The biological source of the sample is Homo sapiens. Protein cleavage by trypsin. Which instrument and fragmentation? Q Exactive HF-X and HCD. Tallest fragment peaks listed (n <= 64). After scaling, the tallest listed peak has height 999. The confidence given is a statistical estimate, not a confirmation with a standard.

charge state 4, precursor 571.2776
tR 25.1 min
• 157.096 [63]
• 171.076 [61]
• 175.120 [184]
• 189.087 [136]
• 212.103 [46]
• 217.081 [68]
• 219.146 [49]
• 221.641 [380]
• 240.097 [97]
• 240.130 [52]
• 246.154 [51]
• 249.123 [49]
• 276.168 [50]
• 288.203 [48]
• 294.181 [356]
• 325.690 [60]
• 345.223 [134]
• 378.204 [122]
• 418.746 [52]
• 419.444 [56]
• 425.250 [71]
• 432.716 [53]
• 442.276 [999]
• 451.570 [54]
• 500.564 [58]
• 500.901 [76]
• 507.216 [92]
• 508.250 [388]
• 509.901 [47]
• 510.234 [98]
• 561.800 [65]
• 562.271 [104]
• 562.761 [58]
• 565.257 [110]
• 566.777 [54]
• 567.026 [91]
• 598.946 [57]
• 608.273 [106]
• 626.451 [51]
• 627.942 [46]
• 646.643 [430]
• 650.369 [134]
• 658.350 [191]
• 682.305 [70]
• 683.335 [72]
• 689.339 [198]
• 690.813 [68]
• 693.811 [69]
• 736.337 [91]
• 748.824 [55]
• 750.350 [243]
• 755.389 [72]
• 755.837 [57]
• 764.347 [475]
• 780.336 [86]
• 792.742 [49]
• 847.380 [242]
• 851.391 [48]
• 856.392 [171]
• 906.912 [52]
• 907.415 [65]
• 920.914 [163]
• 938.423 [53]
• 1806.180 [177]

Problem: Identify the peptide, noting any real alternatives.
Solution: SEKPHDRDRDGSFPSEPGLR
Est. probability: 99%

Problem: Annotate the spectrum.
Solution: y1 (175.120), a2 (189.087), b2 (217.081), y4++ (221.641), y2 (288.203), y3 (345.223), y7++ (378.204), y4-NH3 (425.250), y4 (442.276), b13+++ (509.901), precursor-H2O++++ (566.777), precursor-H2O++++ isotope (567.026), y17+++ (646.643), y6 (658.350), b12-NH3++ (682.305), y18+++ (689.339), b12++ (690.813), b13-NH3++ (755.837), b13++ (764.347), b15-H2O++ (847.380), b15++ (856.392), b16++ (920.914)

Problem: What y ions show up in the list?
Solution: y1, y2, y3, y4, y6, y7, y17 and y18.

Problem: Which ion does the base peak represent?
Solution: m/z 442.276, ion y4, the last 4 residues (PGLR), charge 1+.